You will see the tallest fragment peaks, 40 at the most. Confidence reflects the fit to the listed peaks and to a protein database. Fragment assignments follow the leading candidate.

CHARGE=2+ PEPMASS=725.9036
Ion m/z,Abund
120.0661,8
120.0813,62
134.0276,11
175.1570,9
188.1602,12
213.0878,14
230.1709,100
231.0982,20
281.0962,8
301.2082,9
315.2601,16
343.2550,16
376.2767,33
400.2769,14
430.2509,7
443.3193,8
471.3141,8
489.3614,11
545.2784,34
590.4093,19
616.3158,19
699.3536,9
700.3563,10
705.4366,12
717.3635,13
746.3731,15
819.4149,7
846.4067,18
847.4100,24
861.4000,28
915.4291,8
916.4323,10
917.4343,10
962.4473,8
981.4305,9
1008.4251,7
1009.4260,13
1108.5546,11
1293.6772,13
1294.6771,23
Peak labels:
y1+: 376.28
y2+: 489.36
y3+: 590.41
y4+: 705.44
y8+: 1108.55
b1+: 343.26
b2+: 400.28
b3+: 471.31
b5+: 746.37
b6+: 861.40
b7+: 962.45
a1+: 315.26
a3+: 443.32
tag ion: 230.17
Sequence: [+229.1629]-LGAC[+57.0215]N[+0.9840]DTLK[+229.1629]
Assignment confidence: 0.99
Elemental formula: C56[13C]8H109N13[15N]2O20S
Calculated mass: 1449.7903 Da
Intensity explained: 44%
Source protein: Antithrombin-III (Serpinc1, P32261)
Taxon: Mus musculus
Observed mass: 1449.793 Da
Order not fixed by the main ion series: C4-N5

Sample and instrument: organism=Mus musculus. Conditions of this sample: strain: C57BL/6J; material: pancreatic islets.